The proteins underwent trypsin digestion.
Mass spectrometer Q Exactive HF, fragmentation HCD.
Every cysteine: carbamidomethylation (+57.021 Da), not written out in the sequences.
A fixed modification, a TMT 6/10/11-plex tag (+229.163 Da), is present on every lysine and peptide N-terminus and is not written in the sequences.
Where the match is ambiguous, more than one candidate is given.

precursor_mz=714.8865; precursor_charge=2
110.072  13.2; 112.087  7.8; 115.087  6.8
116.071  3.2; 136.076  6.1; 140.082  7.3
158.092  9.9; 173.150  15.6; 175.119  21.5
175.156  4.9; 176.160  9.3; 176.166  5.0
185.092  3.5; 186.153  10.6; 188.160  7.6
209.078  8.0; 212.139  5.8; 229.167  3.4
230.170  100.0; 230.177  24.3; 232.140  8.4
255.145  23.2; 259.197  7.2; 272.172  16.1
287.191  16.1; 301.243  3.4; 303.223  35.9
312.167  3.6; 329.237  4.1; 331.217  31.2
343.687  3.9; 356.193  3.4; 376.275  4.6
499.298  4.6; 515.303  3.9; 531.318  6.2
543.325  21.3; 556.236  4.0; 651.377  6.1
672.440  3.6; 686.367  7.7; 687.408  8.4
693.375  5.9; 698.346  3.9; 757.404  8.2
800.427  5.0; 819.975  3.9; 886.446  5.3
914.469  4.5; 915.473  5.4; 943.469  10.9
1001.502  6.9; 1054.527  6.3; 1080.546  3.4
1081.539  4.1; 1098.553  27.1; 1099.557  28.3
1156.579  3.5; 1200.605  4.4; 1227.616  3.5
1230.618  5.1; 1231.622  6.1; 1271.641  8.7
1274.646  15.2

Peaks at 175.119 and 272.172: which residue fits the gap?
The peaks are 97.053 apart, matching proline (P) with residue mass 97.053.

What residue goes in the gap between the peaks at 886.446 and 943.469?
A residue mass of 57.021, that of glycine (G), matches the observed gap of 57.023.

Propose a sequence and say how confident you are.
  TPSNGAEGLTPR | 0.99

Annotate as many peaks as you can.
{"R-NH3 immonium": 112.087, "y1-NH3": 158.092, "y1": 175.119, "tag ion": 230.170, "y2-NH3": 255.145, "y2": 272.172, "a1": 303.223, "b1": 331.217, "y3-NH3": 356.193, "b3": 515.303, "y5": 543.325, "internal PSNGAE": 556.236, "b5": 686.367, "b6": 757.404, "y8": 800.427, "b7": 886.446, "y9": 914.469, "a8": 915.473, "b8": 943.469, "y10": 1001.502, "y11-H2O": 1080.546, "y11": 1098.553, "y11 isotope": 1099.557}

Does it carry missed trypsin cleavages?
No missed sites.

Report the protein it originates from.
Cell division cycle 5-like protein (CDC5L, Q99459), residues 415 to 426.

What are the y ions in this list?
y1, y2, y5, y8, y9, y10 and y11.